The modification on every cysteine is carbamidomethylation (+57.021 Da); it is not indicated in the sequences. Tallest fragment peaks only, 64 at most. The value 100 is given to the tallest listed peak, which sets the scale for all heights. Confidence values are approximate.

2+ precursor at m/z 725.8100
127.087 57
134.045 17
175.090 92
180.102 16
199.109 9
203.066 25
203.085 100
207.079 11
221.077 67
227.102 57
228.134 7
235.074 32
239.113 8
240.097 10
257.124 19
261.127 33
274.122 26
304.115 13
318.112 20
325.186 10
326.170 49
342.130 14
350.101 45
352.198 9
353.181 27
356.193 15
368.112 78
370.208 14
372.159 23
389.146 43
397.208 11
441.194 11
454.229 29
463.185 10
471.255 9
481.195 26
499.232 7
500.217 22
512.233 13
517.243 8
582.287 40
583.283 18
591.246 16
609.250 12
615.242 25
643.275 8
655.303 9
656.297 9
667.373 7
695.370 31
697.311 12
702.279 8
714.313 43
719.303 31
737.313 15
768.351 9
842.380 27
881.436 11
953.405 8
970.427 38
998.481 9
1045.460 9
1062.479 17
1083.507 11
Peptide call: AMADPEVQQIM[+15.9949]SD (confidence 99%)
Formula: C58H95N15O24S2
Error: -4.2 ppm
Matched intensity: 78%
Backbone bonds with an ion: 10 of 12
Protein match: Stress-induced-phosphoprotein 1 (STIP1, P31948)
Residues: 489-501
Species: Homo sapiens
Precursor neutral mass: 1449.605 Da
Order not shown by the fragments: A1-M2, P5-E6
Peak annotations:
134.045  y1
221.077  y2
368.112  y3
481.195  y4
609.250  y5
737.313  y6
1062.479  y9
203.085  b2
274.122  b3
389.146  b4
615.242  b6
714.313  b7
970.427  b9
1083.507  b10
203.066  y2-H2O
304.115  y3-CH4SO
350.101  y3-H2O
463.185  y4-H2O
591.246  y5-H2O
719.303  y6-H2O
998.481  y9-CH4SO
1045.460  y9-NH3
953.405  b9-NH3
175.090  a2
199.109  PE-CO internal
207.079  M[+15.9949]S-CO internal
227.102  PE internal
228.134  VQ internal
235.074  M[+15.9949]S internal
257.124  QQ internal
261.127  IM[+15.9949] internal
318.112  MAD internal
326.170  PEV internal
342.130  DPE internal
356.193  VQQ internal
370.208  QQI internal
441.194  DPEV internal
454.229  PEVQ internal
517.243  QQIM[+15.9949] internal
582.287  PEVQQ internal
695.370  PEVQQI internal

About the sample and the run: The sample was obtained from Homo sapiens. Fragmentation was carried out by HCD.